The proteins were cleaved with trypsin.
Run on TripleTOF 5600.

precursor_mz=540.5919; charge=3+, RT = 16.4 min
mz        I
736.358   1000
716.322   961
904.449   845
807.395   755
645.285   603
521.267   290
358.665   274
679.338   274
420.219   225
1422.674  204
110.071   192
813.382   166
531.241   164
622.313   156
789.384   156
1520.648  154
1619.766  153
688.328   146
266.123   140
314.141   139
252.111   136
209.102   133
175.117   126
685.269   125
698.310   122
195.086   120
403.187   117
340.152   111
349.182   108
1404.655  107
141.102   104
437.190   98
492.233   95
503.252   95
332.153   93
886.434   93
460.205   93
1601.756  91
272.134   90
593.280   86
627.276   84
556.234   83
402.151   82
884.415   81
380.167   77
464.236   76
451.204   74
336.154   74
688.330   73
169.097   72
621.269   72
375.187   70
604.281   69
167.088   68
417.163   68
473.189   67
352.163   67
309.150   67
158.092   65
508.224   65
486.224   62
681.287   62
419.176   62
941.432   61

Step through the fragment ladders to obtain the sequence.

Precursor record: m/z 540.5919 | charge 3+ | neutral mass 1618.754 Da.

y ladder from the C-terminus, baseline water + proton = 19.018:
y1 175.117: +156.099 = R
y3 349.182: +174.065 = a mass that would fit S + S
y4 420.219: +71.037 = A
y5 521.267: +101.048 = T
y6 622.313: +101.046 = T
y7 679.338: +57.025 = G
y8 736.358: +57.020 = G
y9 807.395: +71.037 = A
y10 904.449: +97.054 = P
MH+ minus the last y ion: 715.31 = a gap (residues unknown)

The b-ion series, read from the N-terminus, with a start of 1.007 (one proton):
b2 209.102: +208.095 = a gap that could be A + H
b3 266.123: +57.021 = G
b4 403.187: +137.064 = H
b5 460.205: +57.018 = G
b6 531.241: +71.036 = A
b7 645.285: +114.044 = N
b8 716.322: +71.037 = A
b9 813.382: +97.060 = P
b10 884.415: +71.033 = A
b11 941.432: +57.017 = G

From these steps alone: <gap 208.095>GHGANAPAGGTTA<gap 174.065>R.

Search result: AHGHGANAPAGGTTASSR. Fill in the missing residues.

The gap of 208.095 is AH, calculated 208.096.
The gap of 174.065 is SS, calculated 174.064.
Whole peptide: calculated 1618.756 Da, measured 1618.754.

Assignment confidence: 0.99
Labelled peaks: 110.071: immonium H, 141.102: AP-CO internal, 158.092: y1-NH3, 169.097: AP internal, 175.117: y1, 195.086: HG internal, 209.102: b2, 252.111: GHG internal, 266.123: b3, 314.141: b7-H2O++, 332.153: y3-NH3, 349.182: y3, 358.665: b8++, 375.187: a4, 380.167: HGAN internal, 403.187: b4, 420.219: y4, 460.205: b5, 503.252: y5-H2O, 521.267: y5, 531.241: b6, 622.313: y6, 627.276: b7-H2O, 645.285: b7, 679.338: y7, 688.328: a8, 698.310: b8-H2O, 716.322: b8, 736.358: y8, 789.384: y9-H2O, 807.395: y9, 813.382: b9, 884.415: b10, 886.434: y10-H2O, 904.449: y10, 941.432: b11, 1619.766: precursor